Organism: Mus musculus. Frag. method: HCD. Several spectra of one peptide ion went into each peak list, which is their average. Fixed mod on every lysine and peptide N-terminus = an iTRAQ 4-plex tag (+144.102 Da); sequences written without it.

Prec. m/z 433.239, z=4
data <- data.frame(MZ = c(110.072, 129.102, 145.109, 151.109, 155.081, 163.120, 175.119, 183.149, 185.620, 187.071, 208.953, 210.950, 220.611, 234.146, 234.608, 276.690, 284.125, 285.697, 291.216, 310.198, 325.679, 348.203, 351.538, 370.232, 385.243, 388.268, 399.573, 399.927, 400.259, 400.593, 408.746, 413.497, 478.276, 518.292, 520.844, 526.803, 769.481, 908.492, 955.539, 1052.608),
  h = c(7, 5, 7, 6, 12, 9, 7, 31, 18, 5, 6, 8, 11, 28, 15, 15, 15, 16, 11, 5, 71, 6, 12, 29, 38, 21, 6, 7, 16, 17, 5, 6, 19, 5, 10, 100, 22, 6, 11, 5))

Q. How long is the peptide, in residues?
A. Residues: 12.

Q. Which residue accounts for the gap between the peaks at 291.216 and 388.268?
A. A gap of 97.052 fits proline (P), residue mass 97.053.

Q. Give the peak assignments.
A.
145.109,cleaved tag
151.109,b1^2
155.081,int PG
185.620,b2-H3PO4^2
187.071,int GE
234.146,b3-H3PO4^2
234.608,b2^2
284.125,int PGE
291.216,y1
351.538,y8^3
370.232,b2-H3PO4
385.243,y5^2
388.268,y2
408.746,p-H3PO4^4
478.276,y7^2
518.292,y8-NH3^2
526.803,y8^2
769.481,y5
955.539,y7

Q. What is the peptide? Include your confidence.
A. RS(+79.97)PLPGEPQRPK, confident, 99%

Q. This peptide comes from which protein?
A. DNA fragmentation factor subunit alpha (Dffa, O54786), residues 313 to 324.